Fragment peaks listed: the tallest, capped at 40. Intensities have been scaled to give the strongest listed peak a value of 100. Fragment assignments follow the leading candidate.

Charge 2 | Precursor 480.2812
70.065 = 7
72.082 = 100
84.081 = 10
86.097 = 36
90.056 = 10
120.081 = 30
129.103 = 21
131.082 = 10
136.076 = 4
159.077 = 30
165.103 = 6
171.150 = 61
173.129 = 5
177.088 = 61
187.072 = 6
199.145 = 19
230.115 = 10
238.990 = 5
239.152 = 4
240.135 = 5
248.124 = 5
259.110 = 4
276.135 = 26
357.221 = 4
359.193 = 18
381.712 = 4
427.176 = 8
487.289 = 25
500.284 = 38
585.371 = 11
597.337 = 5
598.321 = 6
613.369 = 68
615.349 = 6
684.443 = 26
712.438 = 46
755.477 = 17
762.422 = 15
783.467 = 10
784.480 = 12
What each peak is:
90.056  y1
177.088  y2
248.124  y3
500.284  b4
613.369  b5
712.438  b6
783.467  b7
159.077  y2-H2O
230.115  y3-H2O
585.371  a5
684.443  a6
755.477  a7
72.082  imm V
86.097  imm L/I
Interpretation: RLTEIVASA [0.99]
Elemental formula: C41H74N12O14 | Theoretical neutral mass: 958.5447 Da | Share of listed intensity explained: 59% | Backbone bonds with an ion: 5 of 8 | Protein: Ribosome quality control complex subunit NEMF (NEMF, O60524) | Precursor neutral mass: 958.548 Da

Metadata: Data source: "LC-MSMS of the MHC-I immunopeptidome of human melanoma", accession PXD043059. Sample organism: Homo sapiens. Peptides analyzed as is, no protease digest. Mass spectrometer: orbitrap.